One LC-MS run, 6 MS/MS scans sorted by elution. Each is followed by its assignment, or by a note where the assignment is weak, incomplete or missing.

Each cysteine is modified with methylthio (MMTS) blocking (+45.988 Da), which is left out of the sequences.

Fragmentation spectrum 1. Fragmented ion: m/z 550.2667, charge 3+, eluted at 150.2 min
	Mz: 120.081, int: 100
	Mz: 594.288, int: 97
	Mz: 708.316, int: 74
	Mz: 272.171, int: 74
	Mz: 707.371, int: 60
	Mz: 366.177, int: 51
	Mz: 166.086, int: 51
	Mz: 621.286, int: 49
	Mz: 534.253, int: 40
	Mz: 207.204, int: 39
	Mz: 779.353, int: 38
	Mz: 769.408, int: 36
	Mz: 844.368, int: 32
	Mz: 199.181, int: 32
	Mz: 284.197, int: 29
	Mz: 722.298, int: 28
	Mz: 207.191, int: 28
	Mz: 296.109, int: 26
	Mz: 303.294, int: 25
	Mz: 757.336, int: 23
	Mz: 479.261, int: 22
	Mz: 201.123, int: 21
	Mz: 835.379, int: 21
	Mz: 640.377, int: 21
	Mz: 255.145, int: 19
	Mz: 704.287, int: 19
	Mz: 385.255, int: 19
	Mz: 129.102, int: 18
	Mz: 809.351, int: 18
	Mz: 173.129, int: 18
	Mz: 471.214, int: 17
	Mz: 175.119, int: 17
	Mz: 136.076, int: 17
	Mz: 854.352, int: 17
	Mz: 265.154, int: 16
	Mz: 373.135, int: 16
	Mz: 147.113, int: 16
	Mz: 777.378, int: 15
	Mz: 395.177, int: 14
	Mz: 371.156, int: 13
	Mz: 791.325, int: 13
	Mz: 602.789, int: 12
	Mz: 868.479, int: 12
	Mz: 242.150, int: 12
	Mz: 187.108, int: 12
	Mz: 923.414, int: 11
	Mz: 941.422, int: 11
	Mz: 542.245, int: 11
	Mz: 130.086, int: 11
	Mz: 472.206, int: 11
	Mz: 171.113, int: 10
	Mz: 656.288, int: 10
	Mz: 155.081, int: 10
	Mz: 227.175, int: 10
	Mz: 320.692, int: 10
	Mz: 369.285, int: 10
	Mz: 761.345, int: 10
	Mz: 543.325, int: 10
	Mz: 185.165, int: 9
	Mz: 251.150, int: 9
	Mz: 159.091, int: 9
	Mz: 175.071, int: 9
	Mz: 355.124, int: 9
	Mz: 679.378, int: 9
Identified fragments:
147.113: y1 +K
296.109: y2 +C
395.177: y3 +V
542.245: y4 +F
656.288: y5 +N
757.336: y6 +T
844.368: y7 +S
941.422: y8 +P
471.214: y8^2+
366.177: b3 +DIH
479.261: b4 +L
594.288: b5 +D
707.371: b6 +L
129.102: y1-18
130.086: y1-17
923.414: y8-18
201.123: a2
679.378: a6
120.081: F immonium
Suggested sequence: DIHLDLPSTNFVCK via the M+1 peak, probability 0.99
Formula: C72H114N18O22S2 | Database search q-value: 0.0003 | Observed mass: 1647.778 Da (M+1 peak)

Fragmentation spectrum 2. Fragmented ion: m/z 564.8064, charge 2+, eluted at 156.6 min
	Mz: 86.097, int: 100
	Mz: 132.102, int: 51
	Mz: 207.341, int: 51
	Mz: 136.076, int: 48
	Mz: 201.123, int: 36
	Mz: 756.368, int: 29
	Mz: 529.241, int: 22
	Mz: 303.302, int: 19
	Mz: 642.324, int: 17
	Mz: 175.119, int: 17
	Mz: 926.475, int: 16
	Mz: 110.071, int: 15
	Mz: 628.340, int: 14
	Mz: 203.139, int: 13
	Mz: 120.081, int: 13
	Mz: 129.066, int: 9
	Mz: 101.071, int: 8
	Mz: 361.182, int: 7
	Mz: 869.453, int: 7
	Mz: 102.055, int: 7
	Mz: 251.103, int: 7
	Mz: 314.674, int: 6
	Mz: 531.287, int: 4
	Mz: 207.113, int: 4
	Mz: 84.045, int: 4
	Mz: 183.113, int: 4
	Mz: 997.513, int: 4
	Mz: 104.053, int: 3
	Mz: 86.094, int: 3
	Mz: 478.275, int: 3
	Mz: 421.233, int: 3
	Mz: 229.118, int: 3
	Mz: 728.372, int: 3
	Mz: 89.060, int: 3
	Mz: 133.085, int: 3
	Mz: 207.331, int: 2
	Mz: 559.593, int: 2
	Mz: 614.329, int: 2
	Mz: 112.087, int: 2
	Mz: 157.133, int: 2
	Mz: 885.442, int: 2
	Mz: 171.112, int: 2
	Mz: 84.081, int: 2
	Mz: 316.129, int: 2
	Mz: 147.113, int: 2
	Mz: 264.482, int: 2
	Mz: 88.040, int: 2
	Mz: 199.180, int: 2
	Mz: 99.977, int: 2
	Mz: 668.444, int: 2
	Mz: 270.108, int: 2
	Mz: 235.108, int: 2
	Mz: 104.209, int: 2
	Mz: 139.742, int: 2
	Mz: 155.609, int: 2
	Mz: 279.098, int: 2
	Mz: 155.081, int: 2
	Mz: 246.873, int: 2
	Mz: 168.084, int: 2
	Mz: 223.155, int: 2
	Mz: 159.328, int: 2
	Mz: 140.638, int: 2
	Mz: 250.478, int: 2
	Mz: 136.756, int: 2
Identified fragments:
132.102: y1 +L
203.139: y2 +A
279.098: b2 +DY
529.241: b4 +IH
642.324: b5 +I
756.368: b6 +N
869.453: b7 +I
926.475: b8 +G
997.513: b9 +A
88.040: a1
251.103: a2
614.329: a5
728.372: a6
101.071: int GA-28
129.066: int GA
171.112: int IG
478.275: int IHIN
86.097: L/I immonium
110.071: H immonium
136.076: Y immonium
Suggested sequence: DYIHINIGAL, probability 0.99
Formula: C52H81N13O15 | Precursor error: +0.7 ppm | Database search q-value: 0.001 | Observed mass: 1127.598 Da

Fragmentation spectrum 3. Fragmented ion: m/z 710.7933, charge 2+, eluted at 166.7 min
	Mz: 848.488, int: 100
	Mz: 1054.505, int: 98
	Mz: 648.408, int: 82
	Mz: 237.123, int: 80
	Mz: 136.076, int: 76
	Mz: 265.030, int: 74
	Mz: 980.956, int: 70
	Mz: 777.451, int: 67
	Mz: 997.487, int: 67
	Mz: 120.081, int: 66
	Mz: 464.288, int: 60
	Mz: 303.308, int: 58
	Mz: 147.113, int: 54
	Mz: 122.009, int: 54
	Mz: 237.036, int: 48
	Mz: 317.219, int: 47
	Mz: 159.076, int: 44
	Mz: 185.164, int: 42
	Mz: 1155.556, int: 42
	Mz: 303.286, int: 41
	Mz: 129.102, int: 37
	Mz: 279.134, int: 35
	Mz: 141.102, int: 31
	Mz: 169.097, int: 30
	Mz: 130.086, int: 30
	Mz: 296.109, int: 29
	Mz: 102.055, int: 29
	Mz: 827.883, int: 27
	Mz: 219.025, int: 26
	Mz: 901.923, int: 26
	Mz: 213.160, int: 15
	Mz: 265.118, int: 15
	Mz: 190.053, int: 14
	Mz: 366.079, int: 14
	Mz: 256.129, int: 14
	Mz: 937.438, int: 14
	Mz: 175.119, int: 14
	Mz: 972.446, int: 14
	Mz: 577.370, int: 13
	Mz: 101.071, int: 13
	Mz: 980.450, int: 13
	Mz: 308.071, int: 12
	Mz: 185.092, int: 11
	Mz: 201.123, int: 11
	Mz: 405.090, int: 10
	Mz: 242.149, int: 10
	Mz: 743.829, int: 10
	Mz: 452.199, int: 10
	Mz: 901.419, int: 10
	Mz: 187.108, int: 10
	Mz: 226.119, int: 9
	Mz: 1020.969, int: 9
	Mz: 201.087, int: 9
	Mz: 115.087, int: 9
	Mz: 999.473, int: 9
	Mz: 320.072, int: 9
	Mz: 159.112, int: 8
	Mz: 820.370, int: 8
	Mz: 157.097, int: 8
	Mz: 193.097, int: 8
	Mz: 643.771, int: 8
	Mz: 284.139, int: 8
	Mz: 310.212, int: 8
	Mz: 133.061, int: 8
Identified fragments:
147.113: y1 +K
317.219: y3 +GL
464.288: y4 +F
577.370: y5 +L
648.408: y6 +A
777.451: y7 +E
848.488: y8 +A
997.487: y9 +C
1054.505: y10 +G
1155.556: y11 +T
265.030: b2 +CD
366.079: b3 +T
129.102: y1-18
130.086: y1-17
980.450: y9-17
405.090: b4-18
122.009: a1
237.036: a2
159.076: int TG
201.087: int AE
308.071: int TGC
102.055: E immonium
120.081: F immonium
Suggested sequence: CDTGCAEALFGLK via the M+1 peak, probability 0.99
Formula: C58H94N14O19S4 | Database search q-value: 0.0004 | Observed mass: 1419.572 Da (M+1 peak)

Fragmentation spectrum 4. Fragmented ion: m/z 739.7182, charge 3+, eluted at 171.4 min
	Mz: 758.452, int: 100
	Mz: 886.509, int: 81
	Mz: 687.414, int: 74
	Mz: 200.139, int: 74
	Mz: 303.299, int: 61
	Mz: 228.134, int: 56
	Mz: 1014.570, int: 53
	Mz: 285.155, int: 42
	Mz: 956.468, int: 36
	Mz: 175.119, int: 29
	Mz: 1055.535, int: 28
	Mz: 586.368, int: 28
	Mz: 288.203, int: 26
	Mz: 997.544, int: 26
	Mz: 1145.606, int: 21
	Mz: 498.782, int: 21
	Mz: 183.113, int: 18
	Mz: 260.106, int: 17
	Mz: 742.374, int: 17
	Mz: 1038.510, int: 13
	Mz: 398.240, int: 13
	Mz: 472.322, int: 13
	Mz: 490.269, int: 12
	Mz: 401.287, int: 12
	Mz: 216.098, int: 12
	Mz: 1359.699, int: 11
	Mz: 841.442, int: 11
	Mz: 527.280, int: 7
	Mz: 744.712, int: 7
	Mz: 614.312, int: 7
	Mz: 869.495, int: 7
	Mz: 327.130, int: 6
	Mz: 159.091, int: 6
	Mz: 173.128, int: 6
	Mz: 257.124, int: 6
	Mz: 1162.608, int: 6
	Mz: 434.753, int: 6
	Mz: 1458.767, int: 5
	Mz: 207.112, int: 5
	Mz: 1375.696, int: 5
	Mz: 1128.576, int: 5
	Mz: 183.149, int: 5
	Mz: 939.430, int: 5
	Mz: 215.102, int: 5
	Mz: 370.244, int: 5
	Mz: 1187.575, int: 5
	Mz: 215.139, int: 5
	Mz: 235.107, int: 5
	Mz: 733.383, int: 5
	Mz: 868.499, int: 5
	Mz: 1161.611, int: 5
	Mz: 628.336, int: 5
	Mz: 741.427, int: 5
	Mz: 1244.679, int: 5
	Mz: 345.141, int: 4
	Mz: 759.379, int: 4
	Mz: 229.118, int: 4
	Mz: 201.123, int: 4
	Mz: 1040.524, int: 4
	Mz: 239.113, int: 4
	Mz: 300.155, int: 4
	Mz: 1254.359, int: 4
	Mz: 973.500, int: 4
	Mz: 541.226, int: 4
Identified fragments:
175.119: y1 +R
288.203: y2 +L
401.287: y3 +I
472.322: y4 +A
586.368: y5 +N
687.414: y6 +T
758.452: y7 +A
886.509: y8 +Q
1014.570: y9 +Q
1161.611: y10 +M[Oxidation]
1375.696: y12 +DV
228.134: b2 +NL
285.155: b3 +G
398.240: b4 +I
527.280: b5 +E
614.312: b6 +S
742.374: b7 +Q
841.442: b8 +V
956.468: b9 +D
1055.535: b10 +V
741.427: y7-17
868.499: y8-18
434.753: y8-18^2+
997.544: y9-17
498.782: y9-18^2+
1038.510: b10-17
200.139: a2
370.244: a4
733.383: prec-18^3+
215.102: int VD
216.098: int SQ
257.124: int QQ
300.155: int GIE
327.130: int ESQ-18
345.141: int ESQ
869.495: y8-18 M+1
1162.608: y10 M+1
Suggested sequence: NLGIESQVDVM[Oxidation]QQATNAILR via the M+1 peak, probability 0.99
Formula: C92H158N28O33S | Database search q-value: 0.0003 | Observed mass: 2216.133 Da (M+1 peak)

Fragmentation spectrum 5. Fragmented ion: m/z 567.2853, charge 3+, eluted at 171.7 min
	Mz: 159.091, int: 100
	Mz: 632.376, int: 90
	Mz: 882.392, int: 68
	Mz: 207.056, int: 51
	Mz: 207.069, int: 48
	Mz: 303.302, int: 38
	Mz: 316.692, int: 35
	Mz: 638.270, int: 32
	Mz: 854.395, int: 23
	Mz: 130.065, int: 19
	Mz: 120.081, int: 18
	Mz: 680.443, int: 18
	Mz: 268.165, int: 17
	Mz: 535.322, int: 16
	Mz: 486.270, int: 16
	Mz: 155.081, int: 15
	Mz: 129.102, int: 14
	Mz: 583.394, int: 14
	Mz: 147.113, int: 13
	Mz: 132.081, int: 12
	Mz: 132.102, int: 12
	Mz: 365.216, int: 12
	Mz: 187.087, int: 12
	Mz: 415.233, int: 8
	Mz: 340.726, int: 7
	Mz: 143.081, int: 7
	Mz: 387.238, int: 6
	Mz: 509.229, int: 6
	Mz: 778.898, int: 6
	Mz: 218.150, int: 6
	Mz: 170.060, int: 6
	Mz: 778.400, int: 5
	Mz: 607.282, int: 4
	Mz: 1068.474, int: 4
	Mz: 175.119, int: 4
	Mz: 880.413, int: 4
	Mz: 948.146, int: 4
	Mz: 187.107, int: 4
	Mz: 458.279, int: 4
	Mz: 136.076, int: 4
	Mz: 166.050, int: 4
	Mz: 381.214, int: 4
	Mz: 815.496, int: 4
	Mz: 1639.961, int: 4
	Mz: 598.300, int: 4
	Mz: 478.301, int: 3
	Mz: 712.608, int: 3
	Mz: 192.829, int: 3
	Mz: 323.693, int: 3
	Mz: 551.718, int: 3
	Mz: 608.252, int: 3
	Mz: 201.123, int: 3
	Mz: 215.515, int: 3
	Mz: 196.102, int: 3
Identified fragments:
147.113: y1 +K
218.150: y2 +A
365.216: y3 +F
478.301: y4 +L
535.322: y5 +G
268.165: y5^2+
632.376: y6 +P
316.692: y6^2+
143.081: b2 +AA
638.270: b7
882.392: b9 +PF
1068.474: b10 +W
129.102: y1-18
201.123: y2-17
854.395: a9
155.081: int PG
187.107: int VS
415.233: int PGLF
486.270: int PGLFA
120.081: F immonium
159.091: W immonium
Suggested sequence: AAGVSVEPFWPGLFAK and an aluminium ion in place of three protons (+23.958 Da), position not fixed by the fragments, probability 0.90
Observed mass: 1698.834 Da

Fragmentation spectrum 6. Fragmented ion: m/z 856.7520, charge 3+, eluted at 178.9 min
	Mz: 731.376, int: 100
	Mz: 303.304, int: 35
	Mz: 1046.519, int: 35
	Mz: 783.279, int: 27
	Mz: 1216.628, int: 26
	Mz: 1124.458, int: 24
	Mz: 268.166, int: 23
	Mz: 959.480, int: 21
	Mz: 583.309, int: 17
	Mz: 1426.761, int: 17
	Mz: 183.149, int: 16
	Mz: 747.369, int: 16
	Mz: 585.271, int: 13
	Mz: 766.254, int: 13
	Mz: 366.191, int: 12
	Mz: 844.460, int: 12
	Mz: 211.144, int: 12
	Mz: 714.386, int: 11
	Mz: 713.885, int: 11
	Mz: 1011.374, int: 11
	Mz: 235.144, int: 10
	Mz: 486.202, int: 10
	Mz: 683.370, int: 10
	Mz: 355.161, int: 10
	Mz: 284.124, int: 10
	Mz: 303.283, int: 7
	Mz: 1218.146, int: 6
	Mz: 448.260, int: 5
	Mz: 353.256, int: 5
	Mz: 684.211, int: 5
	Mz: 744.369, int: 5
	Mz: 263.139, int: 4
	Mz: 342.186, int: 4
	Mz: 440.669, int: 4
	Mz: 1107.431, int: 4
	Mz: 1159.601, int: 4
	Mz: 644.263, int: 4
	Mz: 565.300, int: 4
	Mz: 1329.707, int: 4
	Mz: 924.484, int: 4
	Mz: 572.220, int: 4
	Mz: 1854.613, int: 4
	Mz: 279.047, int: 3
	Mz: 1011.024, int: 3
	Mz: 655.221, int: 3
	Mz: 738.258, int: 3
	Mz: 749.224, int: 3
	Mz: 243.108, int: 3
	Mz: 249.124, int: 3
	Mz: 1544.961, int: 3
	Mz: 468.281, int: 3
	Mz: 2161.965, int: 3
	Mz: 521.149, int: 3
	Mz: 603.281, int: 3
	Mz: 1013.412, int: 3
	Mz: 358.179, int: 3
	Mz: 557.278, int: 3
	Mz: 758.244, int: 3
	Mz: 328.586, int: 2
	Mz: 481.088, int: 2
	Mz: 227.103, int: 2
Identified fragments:
448.260: y4
731.376: y7 +PGE
366.191: y7^2+
844.460: y8 +I
959.480: y9 +D
1046.519: y10 +S
1159.601: y11 +L
1216.628: y12 +G
1329.707: y13 +I
1426.761: y14 +P
713.885: y14^2+
263.139: b2 +VY
655.221: b5 +CEN
783.279: b6 +Q
766.254: b6-17
235.144: a2
183.149: int LP-28
211.144: int LP
243.108: int NQ
268.166: int PIG
279.047: int CE
284.124: int PGE
355.161: int PGEA
358.179: int PM[Oxidation]L
468.281: int PIGLS
486.202: int PGEAM
521.149: int CENQ
583.309: int PIGLSD
585.271: int PGEAMV
714.386: y14^2+ M+1
Suggested sequence: VYCENQPM[Oxidation]LPIGLSDIPGEAMVK via the M+2 peak, probability 0.70 or VYCENQPMLP[Oxidation]IGLSDIPGEAMVK via the M+2 peak, probability 0.20
Same sequence; the site is what is uncertain.
Observed mass: 2567.234 Da (M+2 peak)

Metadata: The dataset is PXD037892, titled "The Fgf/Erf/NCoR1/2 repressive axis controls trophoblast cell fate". Species: Mus musculus. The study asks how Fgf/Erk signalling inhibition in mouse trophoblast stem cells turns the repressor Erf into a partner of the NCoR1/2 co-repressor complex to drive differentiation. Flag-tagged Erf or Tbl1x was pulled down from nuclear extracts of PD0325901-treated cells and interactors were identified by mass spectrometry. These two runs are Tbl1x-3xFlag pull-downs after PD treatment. Sample details: strain: TSGFP trophoblast stem cell line; material: trophoblast stem cells; genotype: Tbl1x-3xFlag overexpression; treatment: PD0325901; dose: 3 µM; extract: anti-FLAG co-immunoprecipitation of nuclear extract, on-bead digest; method: Q Exactive HF. Peptides were generated by digestion with trypsin. Fragmentation = HCD.